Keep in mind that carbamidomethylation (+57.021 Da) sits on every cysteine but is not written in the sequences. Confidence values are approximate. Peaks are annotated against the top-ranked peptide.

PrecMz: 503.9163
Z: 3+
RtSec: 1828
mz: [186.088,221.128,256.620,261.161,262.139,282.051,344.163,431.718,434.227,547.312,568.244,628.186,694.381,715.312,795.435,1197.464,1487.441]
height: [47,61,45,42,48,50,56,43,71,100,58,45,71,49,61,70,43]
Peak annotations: 262.139 = y2; 434.227 = y4; 547.312 = y5; 694.381 = y6; 795.435 = y7; 568.244 = b7; 715.312 = b8; 261.161 = int(FL)
Possible peptides:
- AGSHGASFTFLTADK (90%)
Formula: C67H100N18O22; Mass error: +0.7 ppm; Intensity explained: 52%; Bond coverage: 6 of 14; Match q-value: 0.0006; Precursor neutral mass: 1508.727 Da

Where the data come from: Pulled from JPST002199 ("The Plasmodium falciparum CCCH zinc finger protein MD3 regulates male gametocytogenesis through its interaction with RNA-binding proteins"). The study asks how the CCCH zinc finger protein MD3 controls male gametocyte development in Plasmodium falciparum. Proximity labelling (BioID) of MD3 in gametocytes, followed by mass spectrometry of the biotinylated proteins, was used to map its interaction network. Sample details: organism: Plasmodium falciparum. Proteins were subjected to digestion with trypsin. Method used for fragmentation: HCD.